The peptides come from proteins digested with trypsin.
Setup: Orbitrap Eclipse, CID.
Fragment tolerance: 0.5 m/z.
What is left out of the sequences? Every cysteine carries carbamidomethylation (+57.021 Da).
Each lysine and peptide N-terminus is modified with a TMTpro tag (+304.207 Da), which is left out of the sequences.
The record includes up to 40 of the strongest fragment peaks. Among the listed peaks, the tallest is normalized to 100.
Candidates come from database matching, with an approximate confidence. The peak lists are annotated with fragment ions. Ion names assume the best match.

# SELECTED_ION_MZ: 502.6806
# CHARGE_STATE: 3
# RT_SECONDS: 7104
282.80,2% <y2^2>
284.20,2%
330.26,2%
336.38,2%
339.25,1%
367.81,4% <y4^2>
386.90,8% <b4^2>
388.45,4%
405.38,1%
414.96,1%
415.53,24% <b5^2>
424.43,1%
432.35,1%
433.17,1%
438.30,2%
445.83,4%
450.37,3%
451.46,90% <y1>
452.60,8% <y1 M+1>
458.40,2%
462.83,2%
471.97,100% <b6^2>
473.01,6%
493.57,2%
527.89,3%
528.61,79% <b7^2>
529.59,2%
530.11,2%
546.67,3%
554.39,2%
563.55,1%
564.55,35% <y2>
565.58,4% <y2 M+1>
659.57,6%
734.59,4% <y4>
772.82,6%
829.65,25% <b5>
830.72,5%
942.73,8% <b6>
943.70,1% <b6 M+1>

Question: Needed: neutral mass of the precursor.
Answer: 1505.020 Da [(m/z − 1.00728) × 3].

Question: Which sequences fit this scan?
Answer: QLLIGLLK
Match probability: 99%
Could also be: none

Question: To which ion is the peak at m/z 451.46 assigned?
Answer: The peak at m/z 451.46 is the ion y1, which here means the last residue (K), charge 1+.

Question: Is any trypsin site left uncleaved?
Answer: There are none.

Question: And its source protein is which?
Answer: Syndetin (Vps50, Q8CI71), residues 165 to 172.

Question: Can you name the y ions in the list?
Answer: y1, y2 and y4.